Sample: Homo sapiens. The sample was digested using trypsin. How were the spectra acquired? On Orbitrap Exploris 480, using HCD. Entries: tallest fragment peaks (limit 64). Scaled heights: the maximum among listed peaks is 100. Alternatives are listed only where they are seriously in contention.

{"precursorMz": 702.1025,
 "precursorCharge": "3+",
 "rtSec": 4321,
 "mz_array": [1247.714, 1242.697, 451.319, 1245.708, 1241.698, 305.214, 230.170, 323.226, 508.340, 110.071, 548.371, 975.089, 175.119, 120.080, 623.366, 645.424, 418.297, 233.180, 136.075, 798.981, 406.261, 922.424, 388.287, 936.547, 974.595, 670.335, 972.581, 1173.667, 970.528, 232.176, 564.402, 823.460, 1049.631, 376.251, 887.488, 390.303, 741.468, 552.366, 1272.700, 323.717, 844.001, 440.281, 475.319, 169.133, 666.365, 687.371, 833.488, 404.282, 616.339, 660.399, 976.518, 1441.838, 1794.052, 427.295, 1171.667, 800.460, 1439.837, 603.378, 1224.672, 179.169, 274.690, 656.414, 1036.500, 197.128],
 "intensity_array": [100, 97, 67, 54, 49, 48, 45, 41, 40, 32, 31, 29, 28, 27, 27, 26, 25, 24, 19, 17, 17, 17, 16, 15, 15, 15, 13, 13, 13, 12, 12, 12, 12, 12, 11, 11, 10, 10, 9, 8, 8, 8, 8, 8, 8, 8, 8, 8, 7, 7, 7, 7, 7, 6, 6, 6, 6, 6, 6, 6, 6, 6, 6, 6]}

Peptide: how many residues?
Its length is 11 residues.

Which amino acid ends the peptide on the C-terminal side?
The residue is lysine (K).

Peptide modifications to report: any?
Reportable modification: yes; a TMTpro tag on the N-terminus, a TMTpro tag on K8 and a TMTpro tag on K11.

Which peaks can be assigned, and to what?
- y1, 451.319
- y2, 508.340
- y3, 623.366
- y10++, 844.001
- b1, 418.297
- b2, 475.319
- b3, 603.378
- b4, 660.399
- b5, 823.460
- b6, 936.547
- b7, 1049.631
- b8++, 741.468
- b9++, 798.981
- a1, 390.303
- Y immonium, 136.075
- intact tag, 305.214

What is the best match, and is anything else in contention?
(tmtpro)-IGQGYLIK(tmtpro)DGK(tmtpro)
Conf.: 99%

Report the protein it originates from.
Large ribosomal subunit protein uL3 (RPL3, P39023), residues 287 to 297.

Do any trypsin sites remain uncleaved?
1 in total, after K8.

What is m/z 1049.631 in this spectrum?
m/z 1049.631 is b7: the first 7 residues (IGQGYLI), charge 1+.